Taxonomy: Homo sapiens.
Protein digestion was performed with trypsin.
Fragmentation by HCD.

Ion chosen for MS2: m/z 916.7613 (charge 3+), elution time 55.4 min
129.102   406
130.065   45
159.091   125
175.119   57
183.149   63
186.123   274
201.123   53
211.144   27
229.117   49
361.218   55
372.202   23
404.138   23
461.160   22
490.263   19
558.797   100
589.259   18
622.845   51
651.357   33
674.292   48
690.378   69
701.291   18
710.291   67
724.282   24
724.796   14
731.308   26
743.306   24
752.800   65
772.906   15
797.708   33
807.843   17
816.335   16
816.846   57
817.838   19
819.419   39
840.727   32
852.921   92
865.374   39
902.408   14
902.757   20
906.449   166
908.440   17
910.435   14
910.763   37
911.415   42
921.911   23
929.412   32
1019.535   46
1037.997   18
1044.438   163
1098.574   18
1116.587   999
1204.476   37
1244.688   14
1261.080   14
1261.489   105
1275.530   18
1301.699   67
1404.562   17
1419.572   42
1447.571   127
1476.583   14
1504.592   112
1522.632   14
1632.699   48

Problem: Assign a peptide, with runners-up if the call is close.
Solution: VEEC(cam)RGPTDC(cam)GWGKPISESLESVR (99%)

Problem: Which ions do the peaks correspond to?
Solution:
- 175.119: y1
- 361.218: y3
- 490.263: y4
- 690.378: y6
- 819.419: y7
- 906.449: y8
- 1019.535: y9
- 1116.587: y10
- 558.797: y10++
- 1244.688: y11
- 622.845: y11++
- 1301.699: y12
- 651.357: y12++
- 772.906: y14++
- 852.921: y15++
- 910.435: y16++
- 1037.997: y19++
- 797.708: y21+++
- 840.727: y22+++
- 229.117: b2
- 674.292: b5
- 731.308: b6
- 929.412: b8
- 1044.438: b9
- 1204.476: b10
- 1261.489: b11
- 1447.571: b12
- 724.282: b12++
- 1504.592: b13
- 752.800: b13++
- 1632.699: b14
- 816.846: b14++
- 865.374: b15++
- 921.911: b16++
- 1098.574: y10-H2O
- 807.843: b14-H2O++
- 201.123: a2
- 1419.572: a12
- 910.763: parent-H2O+++
- 183.149: int PI-CO
- 186.123: int GK
- 211.144: int PI
- 372.202: int WGK
- 404.138: int C(cam)GW
- 461.160: int C(cam)GWG
- 159.091: imm. W